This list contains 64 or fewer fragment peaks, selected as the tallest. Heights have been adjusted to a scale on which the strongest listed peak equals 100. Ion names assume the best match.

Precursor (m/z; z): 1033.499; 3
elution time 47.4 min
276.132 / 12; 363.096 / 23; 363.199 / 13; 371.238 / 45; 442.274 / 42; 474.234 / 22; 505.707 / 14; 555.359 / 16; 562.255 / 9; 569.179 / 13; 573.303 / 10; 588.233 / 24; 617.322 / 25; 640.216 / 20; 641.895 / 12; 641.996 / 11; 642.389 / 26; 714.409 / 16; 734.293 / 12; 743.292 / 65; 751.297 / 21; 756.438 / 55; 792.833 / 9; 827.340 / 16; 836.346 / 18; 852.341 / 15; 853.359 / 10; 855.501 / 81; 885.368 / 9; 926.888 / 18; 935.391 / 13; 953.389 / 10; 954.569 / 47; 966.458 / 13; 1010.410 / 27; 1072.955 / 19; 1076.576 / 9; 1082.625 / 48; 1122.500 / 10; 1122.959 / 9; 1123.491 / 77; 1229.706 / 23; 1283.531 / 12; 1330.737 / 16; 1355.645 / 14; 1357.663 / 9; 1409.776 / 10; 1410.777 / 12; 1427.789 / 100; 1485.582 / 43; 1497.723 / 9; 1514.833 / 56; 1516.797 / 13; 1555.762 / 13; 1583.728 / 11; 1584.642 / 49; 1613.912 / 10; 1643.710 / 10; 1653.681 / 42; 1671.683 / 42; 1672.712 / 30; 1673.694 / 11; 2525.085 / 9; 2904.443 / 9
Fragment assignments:
- 371.238: y3 +PVR
- 442.274: y4 +A
- 555.359: y5 +I
- 642.389: y6 +S
- 756.438: y7 +N
- 855.501: y8 +V
- 954.569: y9 +V
- 1082.625: y10 +Q
- 1229.706: y11 +F
- 1330.737: y12 +T
- 1427.789: y13 +P
- 714.409: y13++
- 1514.833: y14 +S
- 1613.912: y15 +V
- 588.233: b5
- 751.297: b6 +Y
- 852.341: b7 +T
- 953.389: b8 +T
- 1010.410: b9 +G
- 505.707: b9++
- 1123.491: b10 +I
- 562.255: b10++
- 1283.531: b11 +C(cam)
- 1485.582: b13 +SD
- 743.292: b13++
- 1584.642: b14 +V
- 792.833: b14++
- 1671.683: b15 +S
- 836.346: b15++
- 935.391: b17++ +PT
- 1072.955: b19++ +FQ
- 1122.500: b20++ +V
- 1409.776: y13-H2O
- 1410.777: y13-NH3
- 734.293: b13-H2O++
- 1653.681: b15-H2O
- 827.340: b15-H2O++
- 276.132: internal-FQ
- 363.096: internal-C(cam)SD
- 474.234: internal-PTFQ
- 573.303: internal-PTFQV
Plausible peptides: {"C(pyrocam)GHLHYTTGIC(cam)SDVSPTFQVVNSIAPVR": "moderate, 70%"}
Observed mass: 3097.475 Da

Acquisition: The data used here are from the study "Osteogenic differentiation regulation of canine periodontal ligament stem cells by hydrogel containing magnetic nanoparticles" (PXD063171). Taxonomy: Canis lupus lupus. Recorded for this sample: material: periodontal ligament stem cells. The proteins had been digested by trypsin. Recorded on Q Exactive.